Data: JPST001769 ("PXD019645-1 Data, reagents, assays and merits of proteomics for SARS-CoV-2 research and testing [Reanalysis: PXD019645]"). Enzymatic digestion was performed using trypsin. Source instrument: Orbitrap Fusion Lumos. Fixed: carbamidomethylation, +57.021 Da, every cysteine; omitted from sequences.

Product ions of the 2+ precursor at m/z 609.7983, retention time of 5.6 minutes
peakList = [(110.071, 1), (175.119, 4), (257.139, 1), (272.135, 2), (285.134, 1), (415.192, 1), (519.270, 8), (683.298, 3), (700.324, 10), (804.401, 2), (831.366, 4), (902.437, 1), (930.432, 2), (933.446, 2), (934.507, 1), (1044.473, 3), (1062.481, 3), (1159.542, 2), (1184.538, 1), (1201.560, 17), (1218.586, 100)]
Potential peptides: {"REEGLDMVNR": "99%"}
PTMs: none
Calculated mass: 1217.5823 Da
Error: -0.2 ppm
Bond coverage: 7 of 9
Neutral mass: 1217.582 Da
Assignments: {"prec": 1218.586, "b6": 700.324, "y4": 519.270, "b7": 831.366, "y1": 175.119, "b9": 1044.473, "y9": 1062.481, "b6-17": 683.298, "y7": 804.401, "y2-17": 272.135, "b8": 930.432, "y8": 933.446, "a8": 902.437, "b3": 415.192}